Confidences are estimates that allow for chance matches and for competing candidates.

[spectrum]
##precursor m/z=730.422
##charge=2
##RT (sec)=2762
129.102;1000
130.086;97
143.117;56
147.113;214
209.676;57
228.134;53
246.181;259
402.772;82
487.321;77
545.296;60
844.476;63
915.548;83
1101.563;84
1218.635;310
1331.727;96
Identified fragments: y1 at 147.113, y2 at 246.181, y4 at 487.321, y8 at 915.548, y11 at 1218.635, y12 at 1331.727, b5 at 545.296, b8 at 844.476, b10 at 1101.563, y1-H2O at 129.102, y1-NH3 at 130.086
Assignment: KLSSESVIEQIVK 99%
PTMs: none; Monoisotopic mass: 1458.8294 Da; Share of listed intensity explained: 90%; Bond coverage: 8 of 12; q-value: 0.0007; Organism: Saccharomyces cerevisiae; Precursor neutral mass: 1458.829 Da

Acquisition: Material from Saccharomyces cerevisiae was analysed. The sample: strain: BY4741; material: cells; genotype: NAT3-protein A tagged; treatment: bait Nat3p (NatB); extract: IgG affinity purification of translating ribosomes (sel-TRAP). Proteins were digested with trypsin. Measured on Q Exactive (HCD).